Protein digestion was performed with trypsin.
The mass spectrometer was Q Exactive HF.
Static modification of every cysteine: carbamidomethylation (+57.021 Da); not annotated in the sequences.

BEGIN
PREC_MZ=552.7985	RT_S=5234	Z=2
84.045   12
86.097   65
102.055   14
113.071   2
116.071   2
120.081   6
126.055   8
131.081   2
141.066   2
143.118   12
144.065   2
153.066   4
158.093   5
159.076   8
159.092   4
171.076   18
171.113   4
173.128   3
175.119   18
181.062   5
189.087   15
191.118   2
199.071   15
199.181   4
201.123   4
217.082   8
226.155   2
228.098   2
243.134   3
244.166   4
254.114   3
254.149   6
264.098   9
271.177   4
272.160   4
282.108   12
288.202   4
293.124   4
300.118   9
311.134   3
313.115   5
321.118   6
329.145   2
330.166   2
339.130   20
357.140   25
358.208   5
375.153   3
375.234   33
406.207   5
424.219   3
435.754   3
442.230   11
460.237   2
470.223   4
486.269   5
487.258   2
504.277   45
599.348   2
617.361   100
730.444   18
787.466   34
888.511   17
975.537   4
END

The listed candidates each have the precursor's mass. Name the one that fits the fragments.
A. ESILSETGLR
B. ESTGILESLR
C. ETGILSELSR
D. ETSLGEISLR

Result: B, ESTGILESLR.

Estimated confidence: 0.99
Peak annotations:
  84.045 immonium E-18
  86.097 immonium L/I
  102.055 a_1
  131.081 internal-TG-28
  141.066 internal-TG-18
  143.118 internal-GI-28
  158.093 y_1-17
  159.076 internal-TG
  171.113 internal-GI
  173.128 internal-SL-28
  175.119 y_1
  189.087 a_2
  199.071 b_2-18
  201.123 internal-SL
  217.082 b_2
  243.134 internal-LE
  254.149 internal-TGI-18
  271.177 y_2-17
  272.160 internal-TGI
  288.202 y_2
  300.118 b_3-18
  330.166 internal-LES
  357.140 b_4-18
  358.208 y_3-17
  375.153 b_4
  375.234 y_3
  435.754 y_8-18(2+)
  470.223 b_5-18
  486.269 y_4-18
  504.277 y_4
  599.348 y_5-18
  617.361 y_5
  730.444 y_6
  787.466 y_7
  888.511 y_8
  975.537 y_9